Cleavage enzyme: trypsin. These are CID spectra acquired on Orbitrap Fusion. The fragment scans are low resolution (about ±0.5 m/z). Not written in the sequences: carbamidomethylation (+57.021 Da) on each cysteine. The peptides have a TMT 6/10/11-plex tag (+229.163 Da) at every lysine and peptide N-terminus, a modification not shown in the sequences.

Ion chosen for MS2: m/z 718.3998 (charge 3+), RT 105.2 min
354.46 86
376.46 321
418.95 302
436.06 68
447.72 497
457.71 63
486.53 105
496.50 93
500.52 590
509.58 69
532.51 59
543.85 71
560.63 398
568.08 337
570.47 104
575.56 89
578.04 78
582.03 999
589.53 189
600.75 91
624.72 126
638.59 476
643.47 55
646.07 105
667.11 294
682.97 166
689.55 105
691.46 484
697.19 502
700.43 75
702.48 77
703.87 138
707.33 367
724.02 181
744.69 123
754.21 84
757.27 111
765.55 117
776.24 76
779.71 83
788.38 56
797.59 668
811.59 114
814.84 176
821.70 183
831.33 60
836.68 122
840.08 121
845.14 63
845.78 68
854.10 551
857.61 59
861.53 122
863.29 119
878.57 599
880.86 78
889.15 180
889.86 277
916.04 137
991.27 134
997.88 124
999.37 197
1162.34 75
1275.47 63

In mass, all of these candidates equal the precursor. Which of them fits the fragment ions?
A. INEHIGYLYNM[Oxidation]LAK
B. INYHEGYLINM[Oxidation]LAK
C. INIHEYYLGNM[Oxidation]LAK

INIHEYYLGNM[Oxidation]LAK, candidate C. b and y ions that find a matching peak: 14 for A, 13 for B and 25 for C.

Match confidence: 99%
Fragment assignments: {"354.46": "b4^2 or y4^2", "376.46": "y1", "418.95": "b5^2", "447.72": "y2", "496.50": "y7^2", "500.52": "b6^2", "560.63": "y3", "570.47": "b3", "578.04": "y8^2", "582.03": "b7^2", "638.59": "b8^2", "667.11": "b9^2", "689.55": "b4-18 or y4-18", "707.33": "y4 or b4", "724.02": "y10^2 or b10^2", "797.59": "b11^2", "821.70": "y5", "836.68": "b5", "840.08": "y12-18^2", "845.14": "b12-18^2", "854.10": "b12^2", "861.53": "y6-17", "878.57": "y6", "889.86": "b13^2"}